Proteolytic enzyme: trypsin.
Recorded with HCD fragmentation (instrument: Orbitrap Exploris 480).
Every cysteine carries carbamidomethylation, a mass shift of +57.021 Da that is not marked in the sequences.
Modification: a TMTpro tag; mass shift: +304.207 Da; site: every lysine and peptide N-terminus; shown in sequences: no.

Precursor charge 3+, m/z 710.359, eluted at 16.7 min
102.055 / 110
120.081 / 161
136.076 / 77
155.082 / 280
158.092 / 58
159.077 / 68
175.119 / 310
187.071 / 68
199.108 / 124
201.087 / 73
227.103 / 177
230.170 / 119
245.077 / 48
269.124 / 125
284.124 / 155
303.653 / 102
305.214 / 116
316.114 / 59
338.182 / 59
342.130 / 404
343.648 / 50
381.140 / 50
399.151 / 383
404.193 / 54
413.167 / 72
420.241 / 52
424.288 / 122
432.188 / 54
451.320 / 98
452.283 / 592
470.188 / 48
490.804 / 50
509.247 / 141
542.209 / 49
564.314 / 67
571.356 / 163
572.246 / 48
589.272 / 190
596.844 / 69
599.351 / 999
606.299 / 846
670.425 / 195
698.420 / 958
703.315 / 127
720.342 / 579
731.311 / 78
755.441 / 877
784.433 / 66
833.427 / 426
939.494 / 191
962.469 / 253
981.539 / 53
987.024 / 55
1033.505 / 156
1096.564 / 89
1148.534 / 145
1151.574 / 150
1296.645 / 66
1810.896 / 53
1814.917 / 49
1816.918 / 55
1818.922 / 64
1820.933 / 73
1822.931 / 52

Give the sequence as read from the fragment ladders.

Since the precursor at m/z 710.359 has charge 3+, its neutral mass is 2128.055 Da.

y-ion series, C-terminus onward, starting at 19.018 (water plus a proton):
y1 175.119: +156.101 = R
y2 338.182: +163.063 = Y
y4 509.247: +171.065 = possibly G + N
y5 606.299: +97.052 = P
y6 720.342: +114.043 = N
y7 833.427: +113.085 = L/I
y8 962.469: +129.042 = E
y9 1033.505: +71.036 = A
y10 1148.534: +115.029 = D
Gap between the last y ion and the whole peptide (MH+): 980.53 = an unassigned stretch

For the b series, read from the N-terminus and start from a proton (1.007):
b1 452.283: +451.276 = F with the terminal +304.21
b2 599.351: +147.068 = F
b3 698.420: +99.069 = V
b4 755.441: +57.021 = G
b6 981.539: +226.098 = possibly E + P
b7 1096.564: +115.025 = D
b9 1296.645: +200.081 = possibly A + E

Result: FFVG<gap 226.098>DAELNP<gap 171.065>YR, incomplete where a mass is shown. L stands for leucine or isoleucine, which have the same mass.

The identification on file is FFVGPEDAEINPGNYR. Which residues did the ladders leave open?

- PE: calculated 226.095, observed 226.098
- GN: calculated 171.064, observed 171.065
Peptide mass: 2128.055 Da (calculated).

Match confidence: 0.99
Ion assignments: 599.35 = b2+; 698.42 = b3+; 755.44 = b4+; 606.30 = y5+; 452.28 = b1+; 720.34 = y6+; 833.43 = y7+; 342.13 = PED internal; 399.15 = GPED internal; 175.12 = y1+; 155.08 = GP internal; 962.47 = y8+; 670.43 = a3+; 589.27 = y5-NH3+; 227.10 = PE internal; 571.36 = a2+; 120.08 = F immonium; 1033.51 = y9+; 284.12 = GPE internal; 1148.53 = y10+; 509.25 = y4+; 703.32 = y6-NH3+; 269.12 = NPG internal; 199.11 = PE-CO internal; 424.29 = a1+; 305.21 = intact tag; 102.06 = E immonium; 303.65 = y5++; 1096.56 = b7+; 136.08 = Y immonium; 201.09 = AE internal; 413.17 = PEDA internal; 159.08 = DA-CO internal; 187.07 = DA internal; 1296.65 = b9+; 316.11 = EDA internal; 338.18 = y2+; 158.09 = y1-NH3+; 432.19 = PGNY internal; 981.54 = b6+; 542.21 = PEDAE internal; 245.08 = ED internal